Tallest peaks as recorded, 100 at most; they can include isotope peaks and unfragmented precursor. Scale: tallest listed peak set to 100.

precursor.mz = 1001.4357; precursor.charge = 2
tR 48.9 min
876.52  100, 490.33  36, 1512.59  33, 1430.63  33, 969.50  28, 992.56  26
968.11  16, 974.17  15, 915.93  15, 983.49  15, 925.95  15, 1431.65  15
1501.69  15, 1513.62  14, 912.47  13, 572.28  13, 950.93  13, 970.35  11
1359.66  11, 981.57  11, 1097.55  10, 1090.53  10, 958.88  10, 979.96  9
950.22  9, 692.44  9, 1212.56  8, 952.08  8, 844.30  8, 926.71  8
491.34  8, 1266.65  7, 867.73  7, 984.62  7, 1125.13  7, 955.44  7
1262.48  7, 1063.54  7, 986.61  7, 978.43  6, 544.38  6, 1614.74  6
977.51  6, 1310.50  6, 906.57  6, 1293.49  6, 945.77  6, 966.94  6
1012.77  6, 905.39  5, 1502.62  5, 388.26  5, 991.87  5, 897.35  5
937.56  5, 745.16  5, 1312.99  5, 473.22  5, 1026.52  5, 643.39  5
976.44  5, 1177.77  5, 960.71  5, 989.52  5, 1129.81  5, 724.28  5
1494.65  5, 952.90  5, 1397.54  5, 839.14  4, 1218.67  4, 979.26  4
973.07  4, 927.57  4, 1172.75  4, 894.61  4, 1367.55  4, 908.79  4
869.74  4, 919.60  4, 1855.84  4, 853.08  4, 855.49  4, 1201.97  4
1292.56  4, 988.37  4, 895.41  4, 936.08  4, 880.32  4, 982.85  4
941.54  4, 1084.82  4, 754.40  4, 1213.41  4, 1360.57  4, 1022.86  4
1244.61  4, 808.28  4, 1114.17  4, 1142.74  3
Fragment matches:
388.26,b(3)
490.33,y(4)
491.34,y(4) M+1
572.28,b(5)
643.39,b(6)
692.44,y(6)
855.49,y(7)
876.52,y(16)++
905.39,b(8)
912.47,y(8)
925.95,y(17)++
976.44,b(9)
992.56,precursor-H2O++
1026.52,y(9)
1090.53,b(10)
1097.55,y(10)
1212.56,y(11)
1213.41,y(11) M+1
1292.56,b(12)-H2O
1293.49,b(12)-NH3
1310.50,b(12)
1359.66,y(12)
1360.57,y(12) M+1
1397.54,b(13)
1430.63,y(13)
1431.65,y(13) M+1
1494.65,b(14)-H2O
1501.69,y(14)
1502.62,y(14) M+1
1512.59,b(14)
1513.62,b(14) M+1
1614.74,y(15)
1855.84,b(17)
Suggested sequence: C(triox)VHLAAM(ox)DANGYSDPFVK (strong, 90%)
Chemical formula: C85H128N22O30S2 | Theoretical neutral mass: 2000.8608 Da | Error: -2.0 ppm | Cleavages seen: 15 of 17 | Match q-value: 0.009 | Organism: Mus musculus | Residues whose order the peaks leave open: P15-V17

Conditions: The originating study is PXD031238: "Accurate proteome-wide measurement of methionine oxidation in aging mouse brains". The origin of the sample is Mus musculus. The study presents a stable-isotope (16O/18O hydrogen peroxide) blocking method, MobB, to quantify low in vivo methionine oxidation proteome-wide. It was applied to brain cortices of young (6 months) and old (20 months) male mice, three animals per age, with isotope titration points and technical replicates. Enzymatic digestion was performed using trypsin. Instrument: Orbitrap Fusion Lumos (fragmentation by CID). The fragment scans are low resolution (about ±0.5 m/z).